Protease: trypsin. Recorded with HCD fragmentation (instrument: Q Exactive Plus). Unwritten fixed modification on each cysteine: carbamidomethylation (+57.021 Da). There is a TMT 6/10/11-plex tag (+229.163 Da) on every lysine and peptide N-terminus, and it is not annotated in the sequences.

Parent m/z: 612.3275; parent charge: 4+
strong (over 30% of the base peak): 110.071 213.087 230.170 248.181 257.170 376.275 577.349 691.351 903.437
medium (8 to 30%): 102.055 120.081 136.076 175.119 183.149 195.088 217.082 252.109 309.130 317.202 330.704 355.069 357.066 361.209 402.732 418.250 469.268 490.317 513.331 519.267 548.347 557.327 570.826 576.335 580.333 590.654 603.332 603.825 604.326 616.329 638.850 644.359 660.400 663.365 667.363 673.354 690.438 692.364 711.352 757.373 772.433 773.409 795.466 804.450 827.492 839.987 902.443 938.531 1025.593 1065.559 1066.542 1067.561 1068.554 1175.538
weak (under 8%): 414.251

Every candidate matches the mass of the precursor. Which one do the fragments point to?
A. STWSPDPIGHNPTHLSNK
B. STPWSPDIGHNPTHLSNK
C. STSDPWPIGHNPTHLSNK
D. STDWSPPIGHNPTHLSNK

Selected: A, STWSPDPIGHNPTHLSNK. The number of matched b and y ions is 17 for A, 13 for B, 15 for C and 15 for D.

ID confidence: 99%
Ions assigned:
* 110.071 = imm H
* 195.088 = GH internal
* 213.087 = PD internal
* 230.170 = whole tag
* 252.109 = HN internal
* 309.130 = GHN internal
* 317.202 = b(1)
* 376.275 = y(1)
* 414.251 = y(5)^2+
* 418.250 = b(2)
* 490.317 = y(2)
* 519.267 = PIGHN internal
* 576.335 = a(3)
* 577.349 = y(3)
* 604.326 = b(3)
* 638.850 = y(9)^2+
* 663.365 = a(4)
* 667.363 = y(10)^2+
* 673.354 = b(4)-H2O
* 690.438 = y(4)
* 691.351 = b(4)
* 711.352 = b(11)^2+
* 772.433 = y(12)^2+
* 827.492 = y(5)
* 903.437 = b(6)
* 1025.593 = y(7)
* 1065.559 = y(17)^2+